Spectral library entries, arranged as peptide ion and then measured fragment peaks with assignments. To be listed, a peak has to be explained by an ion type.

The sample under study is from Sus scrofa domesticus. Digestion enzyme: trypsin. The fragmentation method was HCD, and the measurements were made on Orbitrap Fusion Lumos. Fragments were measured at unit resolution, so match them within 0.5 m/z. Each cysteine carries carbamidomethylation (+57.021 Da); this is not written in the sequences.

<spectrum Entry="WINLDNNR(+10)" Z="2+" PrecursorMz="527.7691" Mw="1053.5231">
<mz_values>272.2 283.1 300.1 397.1 413.2 414.1 415.3 641.3 737.3 755.3 868.3 869.4</mz_values>
<intensity_values>71 5 12 3 9 8 2 19 2 100 20 8</intensity_values>
<ion>"a(2)" "b(2)-NH3" "b(2)" "b(3)-NH3" "y(3)" "b(3)" "b(3) isotope" "y(5)" "y(6)-H2O" "y(6)" "y(7)" "y(7) isotope"</ion>
</spectrum>
Confidence in the match: 99%

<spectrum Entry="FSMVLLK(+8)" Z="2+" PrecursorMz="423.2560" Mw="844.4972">
<mz_values>104.1 137.1 155.1 207.0 235.2 268.2 381.3 447.2 480.3 481.2 560.3 698.4 699.4</mz_values>
<intensity_values>12 19 31 83 34 49 30 7 31 10 9 100 48</intensity_values>
<ion>"imm M" "y(1)-H2O" "y(1)" "a(2)" "b(2)" "y(2)" "y(3)" "b(4)-H2O" "y(4)" "y(4) isotope" "b(5)-H2O" "y(6)" "y(6) isotope"</ion>
</spectrum>
Confidence in the match: 99%

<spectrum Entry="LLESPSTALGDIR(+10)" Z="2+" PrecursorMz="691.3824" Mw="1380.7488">
<mz_values>199.2 227.2 298.2 356.2 357.1 413.2 415.2 443.1 444.3 470.3 583.2 584.2 654.4 655.3 682.5 738.3 755.3 756.1 842.4 843.5 939.4 940.4 1026.5 1027.5 1137.5 1155.4 1156.4</mz_values>
<intensity_values>68 61 34 18 6 8 6 14 6 44 9 4 10 5 9 9 9 6 26 10 100 31 49 14 8 53 31</intensity_values>
<ion>"a(2)" "b(2)" "y(2)" "b(3)" "b(3) isotope" "y(3)" "a(4)" "b(4)" "b(4) isotope" "y(4) or y(9)++" "y(5)" "y(5) isotope" "y(6)" "y(6) isotope" "parent-H2O++" "y(7)-NH3" "y(7)" "y(7) isotope" "y(8)" "y(8) isotope" "y(9)" "y(9) isotope" "y(10)" "y(10) isotope" "y(11)-H2O" "y(11)" "y(11) isotope"</ion>
</spectrum>
Confidence in the match: 99%

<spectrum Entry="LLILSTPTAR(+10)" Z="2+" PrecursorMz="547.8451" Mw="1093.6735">
<mz_values>199.2 227.2 340.3 357.1 453.3 454.3 455.3 555.3 624.3 642.2 643.2 737.4 755.3 756.3 850.4 868.3 869.3 981.5</mz_values>
<intensity_values>76 100 32 5 5 14 4 7 11 92 14 7 85 25 4 76 27 5</intensity_values>
<ion>"a(2)" "b(2)" "b(3)" "y(3)" "b(4)" "y(4)" "y(4) isotope" "y(5)" "y(6)-H2O" "y(6)" "y(6) isotope" "y(7)-H2O" "y(7)" "y(7) isotope" "y(8)-H2O" "y(8)" "y(8) isotope" "y(9)"</ion>
</spectrum>
Confidence in the match: 99%

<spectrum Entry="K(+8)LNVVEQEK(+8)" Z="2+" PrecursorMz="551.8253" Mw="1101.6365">
<mz_values>155.1 250.1 347.2 364.2 370.2 394.2 412.2 435.2 446.2 463.3 541.2 542.5 562.3 640.3 641.2 691.3 739.3 740.2 819.4 836.3 853.3 854.4 948.4 949.2 966.5 967.5</mz_values>
<intensity_values>26 15 13 9 14 7 9 7 9 13 17 69 10 48 12 9 15 7 7 6 100 32 11 6 54 19</intensity_values>
<ion>"y(1)" "b(2)" "b(3)-NH3" "b(3)" "y(6)++" "y(3)-H2O" "y(3)" "a(4)" "b(4)-NH3" "b(4)" "y(4)" "parent-H2O++" "b(5)" "y(5)" "y(5) isotope" "b(6)" "y(6)" "y(6) isotope" "b(7)" "y(7)-NH3" "y(7)" "y(7) isotope" "b(8)" "b(8) isotope" "y(8)" "y(8) isotope"</ion>
</spectrum>
Confidence in the match: 99%

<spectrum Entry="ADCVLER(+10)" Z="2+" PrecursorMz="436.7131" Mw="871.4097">
<mz_values>159.0 185.2 187.1 296.2 314.2 319.2 343.8 347.1 409.2 427.3 526.3 527.3 686.2 687.3 801.3 802.3</mz_values>
<intensity_values>25 24 24 5 22 4 21 18 5 100 64 17 63 25 13 3</intensity_values>
<ion>"a(2)" "y(1)" "b(2)" "y(2)-H2O" "y(2)" "a(3)" "y(5)++" "b(3)" "y(3)-H2O" "y(3)" "y(4)" "y(4) isotope" "y(5)" "y(5) isotope" "y(6)" "y(6) isotope"</ion>
</spectrum>
Confidence in the match: 99%